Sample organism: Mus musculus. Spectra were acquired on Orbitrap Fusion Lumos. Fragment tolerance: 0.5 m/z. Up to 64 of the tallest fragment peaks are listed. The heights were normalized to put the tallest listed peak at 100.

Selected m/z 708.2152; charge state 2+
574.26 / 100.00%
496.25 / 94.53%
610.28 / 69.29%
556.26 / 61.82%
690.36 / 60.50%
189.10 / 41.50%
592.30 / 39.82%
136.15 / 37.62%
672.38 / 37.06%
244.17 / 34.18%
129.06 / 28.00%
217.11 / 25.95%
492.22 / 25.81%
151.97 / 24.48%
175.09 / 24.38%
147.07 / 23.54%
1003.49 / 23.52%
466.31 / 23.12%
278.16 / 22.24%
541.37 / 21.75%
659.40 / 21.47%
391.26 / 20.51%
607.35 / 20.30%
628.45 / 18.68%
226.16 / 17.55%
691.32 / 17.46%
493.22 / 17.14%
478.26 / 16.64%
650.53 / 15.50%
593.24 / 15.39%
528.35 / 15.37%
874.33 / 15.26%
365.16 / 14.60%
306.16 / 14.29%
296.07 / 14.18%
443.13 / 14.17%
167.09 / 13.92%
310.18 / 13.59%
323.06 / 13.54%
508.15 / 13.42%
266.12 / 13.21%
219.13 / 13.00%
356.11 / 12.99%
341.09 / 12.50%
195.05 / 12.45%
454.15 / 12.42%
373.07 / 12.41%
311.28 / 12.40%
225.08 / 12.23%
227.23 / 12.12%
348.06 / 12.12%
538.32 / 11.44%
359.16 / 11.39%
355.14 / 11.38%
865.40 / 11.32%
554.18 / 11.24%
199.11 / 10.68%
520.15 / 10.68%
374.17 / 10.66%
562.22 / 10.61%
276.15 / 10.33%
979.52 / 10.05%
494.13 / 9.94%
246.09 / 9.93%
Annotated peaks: y1 (175.09) | y3 (391.26) | y4 (492.22) | y5 (607.35) | b2 (217.11) | y6-H3PO4 (690.36) | b2-H2O (199.11) | a2 (189.10) | parent-H3PO4++ (659.40) | y6-H3PO4 iso1 (691.32)
Matches:
- SEES(+79.97)DT(+79.97)DTSER | 0.50
- S(+79.97)EESDT(+79.97)DTSER | 0.30
- S(+79.97)EES(+79.97)DTDTSER | 0.20
Localization is not certain.
Protein match: Oxysterol-binding protein-related protein 8 (Osbpl8, B9EJ86)
Position in protein: 350-360
Protein's organism: Mus musculus
Precursor neutral mass: 1414.416 Da